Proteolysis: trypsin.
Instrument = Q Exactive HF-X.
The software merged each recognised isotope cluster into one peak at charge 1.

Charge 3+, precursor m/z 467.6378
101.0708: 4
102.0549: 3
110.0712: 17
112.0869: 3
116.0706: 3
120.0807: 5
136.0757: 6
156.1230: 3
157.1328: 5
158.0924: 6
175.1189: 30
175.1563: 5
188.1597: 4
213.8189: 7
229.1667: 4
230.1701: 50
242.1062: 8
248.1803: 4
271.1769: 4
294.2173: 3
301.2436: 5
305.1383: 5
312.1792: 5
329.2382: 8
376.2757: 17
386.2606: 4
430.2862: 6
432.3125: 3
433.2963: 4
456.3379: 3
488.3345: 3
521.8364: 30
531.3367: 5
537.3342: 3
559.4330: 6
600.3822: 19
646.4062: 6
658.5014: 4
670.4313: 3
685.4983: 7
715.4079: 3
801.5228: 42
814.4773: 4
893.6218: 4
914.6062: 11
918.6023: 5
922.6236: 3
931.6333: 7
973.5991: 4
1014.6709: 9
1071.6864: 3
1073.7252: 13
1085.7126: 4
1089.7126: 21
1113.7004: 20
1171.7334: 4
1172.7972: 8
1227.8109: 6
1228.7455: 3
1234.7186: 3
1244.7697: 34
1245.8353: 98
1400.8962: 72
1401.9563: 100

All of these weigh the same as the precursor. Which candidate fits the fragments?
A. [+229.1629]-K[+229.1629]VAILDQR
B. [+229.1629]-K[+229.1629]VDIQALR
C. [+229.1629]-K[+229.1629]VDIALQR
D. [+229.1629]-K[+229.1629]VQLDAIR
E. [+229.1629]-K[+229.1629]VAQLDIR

B. Matched b and y ions stand at 4 for A, 9 for B, 7 for C, 6 for D and 5 for E.

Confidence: near certain, 99%
Fragment annotation: 101.0708 (immonium Q) | 112.0869 (immonium R-NH3) | 158.0924 (y1-NH3) | 175.1189 (y1) | 230.1701 (tag ion) | 271.1769 (y2-NH3) | 294.2173 (b1++) | 521.8364 (b5++) | 559.4330 (a1) | 600.3822 (y5) | 658.5014 (a2) | 715.4079 (y6) | 801.5228 (b3) | 814.4773 (y7) | 914.6062 (b4) | 1085.7126 (a6) | 1113.7004 (b6) | 1400.8962 (precursor)